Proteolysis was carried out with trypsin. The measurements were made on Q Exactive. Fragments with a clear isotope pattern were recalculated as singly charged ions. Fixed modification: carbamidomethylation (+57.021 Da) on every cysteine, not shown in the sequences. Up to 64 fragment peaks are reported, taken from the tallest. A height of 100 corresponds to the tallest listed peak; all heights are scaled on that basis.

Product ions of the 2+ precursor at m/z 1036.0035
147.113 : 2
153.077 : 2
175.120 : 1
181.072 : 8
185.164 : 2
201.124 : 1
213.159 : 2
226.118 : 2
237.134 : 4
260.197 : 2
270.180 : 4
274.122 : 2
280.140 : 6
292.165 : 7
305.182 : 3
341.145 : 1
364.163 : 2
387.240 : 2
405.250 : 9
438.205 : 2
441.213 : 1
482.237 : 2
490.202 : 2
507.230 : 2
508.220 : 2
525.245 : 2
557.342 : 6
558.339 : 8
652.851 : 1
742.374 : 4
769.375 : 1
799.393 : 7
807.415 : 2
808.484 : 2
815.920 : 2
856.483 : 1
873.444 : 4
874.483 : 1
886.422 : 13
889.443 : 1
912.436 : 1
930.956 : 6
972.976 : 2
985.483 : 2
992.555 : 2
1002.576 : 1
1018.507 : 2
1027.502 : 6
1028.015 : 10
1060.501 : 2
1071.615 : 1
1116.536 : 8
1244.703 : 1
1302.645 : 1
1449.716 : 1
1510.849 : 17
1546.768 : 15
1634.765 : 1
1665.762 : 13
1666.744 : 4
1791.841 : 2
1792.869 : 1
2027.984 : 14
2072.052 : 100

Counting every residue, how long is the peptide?
The peptide is 21 residues long.

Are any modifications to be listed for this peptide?
Yes. Modification list: carbamylation on the N-terminus.

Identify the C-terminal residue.
Lysine [K].

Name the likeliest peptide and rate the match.
[Carbamyl]-HVTGSPFSVMVSGPGPADASK
Estimated confidence: 90%

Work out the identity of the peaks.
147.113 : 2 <y1>
153.077 : 2 <a1>
175.120 : 1 <?>
181.072 : 8 <b1>
185.164 : 2 <?>
201.124 : 1 <?>
213.159 : 2 <?>
226.118 : 2 <GPA internal>
237.134 : 4 <?>
260.197 : 2 <?>
270.180 : 4 <?>
274.122 : 2 <?>
280.140 : 6 <b2>
292.165 : 7 <?>
305.182 : 3 <y3>
341.145 : 1 <GPAD internal>
364.163 : 2 <?>
387.240 : 2 <?>
405.250 : 9 <?>
438.205 : 2 <b4>
441.213 : 1 <?>
482.237 : 2 <?>
490.202 : 2 <?>
507.230 : 2 <b5-H2O>
508.220 : 2 <?>
525.245 : 2 <b5>
557.342 : 6 <?>
558.339 : 8 <?>
652.851 : 1 <?>
742.374 : 4 <y8>
769.375 : 1 <b7>
799.393 : 7 <y9>
807.415 : 2 <?>
808.484 : 2 <?>
815.920 : 2 <?>
856.483 : 1 <?>
873.444 : 4 <?>
874.483 : 1 <?>
886.422 : 13 <y10>
889.443 : 1 <?>
912.436 : 1 <?>
930.956 : 6 <?>
972.976 : 2 <?>
985.483 : 2 <y11>
992.555 : 2 <?>
1002.576 : 1 <?>
1018.507 : 2 <?>
1027.502 : 6 <precursor-NH3++>
1028.015 : 10 <?>
1060.501 : 2 <?>
1071.615 : 1 <?>
1116.536 : 8 <y12>
1244.703 : 1 <?>
1302.645 : 1 <y14>
1449.716 : 1 <y15>
1510.849 : 17 <?>
1546.768 : 15 <y16>
1634.765 : 1 <?>
1665.762 : 13 <?>
1666.744 : 4 <?>
1791.841 : 2 <y19>
1792.869 : 1 <?>
2027.984 : 14 <?>
2072.052 : 100 <?>

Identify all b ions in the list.
b1, b2, b4, b5 and b7.

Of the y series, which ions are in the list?
y1, y3, y8, y9, y10, y11, y12, y14, y15, y16 and y19.

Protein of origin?
Calponin-homology (CH) domain-containing protein (NEMVEDRAFT_v1g239614, A7RNL3), residues 2762 to 2782.